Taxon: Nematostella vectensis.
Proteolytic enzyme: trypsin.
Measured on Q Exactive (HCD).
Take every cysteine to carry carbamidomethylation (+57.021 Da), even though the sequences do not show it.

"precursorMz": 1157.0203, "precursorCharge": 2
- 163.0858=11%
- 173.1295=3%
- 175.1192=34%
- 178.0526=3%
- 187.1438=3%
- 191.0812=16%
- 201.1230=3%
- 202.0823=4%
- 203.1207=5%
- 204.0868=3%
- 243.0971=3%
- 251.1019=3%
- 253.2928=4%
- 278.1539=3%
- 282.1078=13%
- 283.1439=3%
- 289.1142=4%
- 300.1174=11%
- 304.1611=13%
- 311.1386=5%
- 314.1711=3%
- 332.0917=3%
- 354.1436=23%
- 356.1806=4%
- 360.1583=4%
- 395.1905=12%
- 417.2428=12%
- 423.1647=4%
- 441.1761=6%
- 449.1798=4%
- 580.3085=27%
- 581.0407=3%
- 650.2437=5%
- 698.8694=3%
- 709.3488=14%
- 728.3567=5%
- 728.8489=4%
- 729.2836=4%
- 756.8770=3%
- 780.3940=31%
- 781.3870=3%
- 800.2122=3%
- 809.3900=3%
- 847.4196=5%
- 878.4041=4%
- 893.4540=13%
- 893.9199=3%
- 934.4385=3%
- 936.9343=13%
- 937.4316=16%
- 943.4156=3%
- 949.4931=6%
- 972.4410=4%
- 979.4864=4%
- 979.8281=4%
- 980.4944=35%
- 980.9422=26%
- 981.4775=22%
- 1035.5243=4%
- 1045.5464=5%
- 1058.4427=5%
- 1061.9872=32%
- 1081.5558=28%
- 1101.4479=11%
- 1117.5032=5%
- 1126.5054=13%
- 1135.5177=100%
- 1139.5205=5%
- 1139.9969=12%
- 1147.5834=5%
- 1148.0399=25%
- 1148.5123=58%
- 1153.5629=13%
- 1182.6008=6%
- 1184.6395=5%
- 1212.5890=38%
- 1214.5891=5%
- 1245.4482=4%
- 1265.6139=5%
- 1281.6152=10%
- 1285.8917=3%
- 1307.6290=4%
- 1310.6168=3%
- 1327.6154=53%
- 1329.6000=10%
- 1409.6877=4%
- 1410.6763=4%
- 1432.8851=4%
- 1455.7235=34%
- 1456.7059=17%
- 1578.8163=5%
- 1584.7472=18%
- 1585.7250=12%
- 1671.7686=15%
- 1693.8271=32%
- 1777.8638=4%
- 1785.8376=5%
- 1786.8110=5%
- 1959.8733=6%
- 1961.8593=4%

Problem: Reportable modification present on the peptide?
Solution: Yes. To be listed: carbamylation on the N-terminus.

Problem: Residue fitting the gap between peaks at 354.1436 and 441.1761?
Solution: Between the peaks lies a gap of 87.0325, matching serine (S), for which the residue mass is 87.0320.

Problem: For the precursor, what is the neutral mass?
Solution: The calculation (m/z − 1.00728) × 2 returns 2312.026 Da.

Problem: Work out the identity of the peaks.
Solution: a1 = 163.09; SL-CO internal = 173.13; y1 = 175.12; b1 = 191.08; SL internal = 201.12; SN internal = 202.08; YS internal = 251.10; SSN internal = 289.11; y2 = 304.16; LAE internal = 314.17; b2 = 354.14; y3 = 417.24; b3-H2O = 423.16; b3 = 441.18; y4 = 580.31; y5 = 709.35; y12 2+ = 728.36; b6 = 729.28; y6 = 780.39; y16 2+ = 936.93; y16 2+ 13C = 937.43; y8 = 980.49; y18 2+ = 1061.99; y9 = 1081.56; b9 = 1101.45; prec-NH3 2+ = 1148.51; y10 = 1212.59; y11-NH3 = 1310.62; y11 = 1327.62; y12 = 1455.72; y13 = 1584.75; y14 = 1671.77; y15 = 1785.84; y17 = 1959.87

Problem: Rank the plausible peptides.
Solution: (carb)-FYSSNSEKDMTSLAEYIER, fairly high

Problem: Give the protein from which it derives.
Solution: Histidine kinase/HSP90-like ATPase domain-containing protein (NEMVEDRAFT_v1g181671, A7RT97), residues 528 to 546.